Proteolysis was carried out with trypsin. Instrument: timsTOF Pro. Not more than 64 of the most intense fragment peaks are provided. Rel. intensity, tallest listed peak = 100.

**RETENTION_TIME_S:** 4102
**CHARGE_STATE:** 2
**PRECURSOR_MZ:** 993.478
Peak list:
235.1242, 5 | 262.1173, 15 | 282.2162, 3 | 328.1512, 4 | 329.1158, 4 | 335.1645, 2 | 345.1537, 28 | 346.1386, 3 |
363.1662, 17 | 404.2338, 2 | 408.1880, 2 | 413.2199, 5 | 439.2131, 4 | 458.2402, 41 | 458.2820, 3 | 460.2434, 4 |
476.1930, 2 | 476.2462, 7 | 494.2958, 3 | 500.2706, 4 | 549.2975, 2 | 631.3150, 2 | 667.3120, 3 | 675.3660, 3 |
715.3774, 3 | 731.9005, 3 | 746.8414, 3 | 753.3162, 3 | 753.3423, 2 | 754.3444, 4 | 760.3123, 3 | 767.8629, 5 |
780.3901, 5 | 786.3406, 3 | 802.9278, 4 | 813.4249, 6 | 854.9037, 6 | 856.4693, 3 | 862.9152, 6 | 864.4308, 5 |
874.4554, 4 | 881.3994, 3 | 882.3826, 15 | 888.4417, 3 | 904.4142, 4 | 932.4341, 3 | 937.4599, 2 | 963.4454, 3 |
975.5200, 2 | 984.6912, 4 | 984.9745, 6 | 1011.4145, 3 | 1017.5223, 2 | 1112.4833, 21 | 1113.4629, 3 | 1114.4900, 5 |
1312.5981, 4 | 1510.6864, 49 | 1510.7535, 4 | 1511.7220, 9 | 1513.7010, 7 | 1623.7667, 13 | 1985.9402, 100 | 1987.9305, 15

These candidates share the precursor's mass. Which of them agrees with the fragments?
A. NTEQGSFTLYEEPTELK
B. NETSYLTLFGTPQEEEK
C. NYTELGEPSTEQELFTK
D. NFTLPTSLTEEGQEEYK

D - NFTLPTSLTEEGQEEYK. Tally of matched b and y ions: 0 for A, 0 for B, 2 for C and 14 for D.

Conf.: very strong
Peak annotations: b2 262.1173, b3-H2O 345.1537, b3-NH3 346.1386, b3 363.1662, y3 439.2131, b4-H2O 458.2402, b4 476.2462, int(PTSLT) 500.2706, y13-H2O(2+) 746.8414, y6 753.3423, b8-H2O 856.4693, y15(2+) 862.9152, b8 874.4554, y7 882.3826, b9 975.5200, p-NH3(2+) 984.9745, y8 1011.4145, y9 1112.4833, y11 1312.5981, y13 1510.6864, y14 1623.7667, p 1985.9402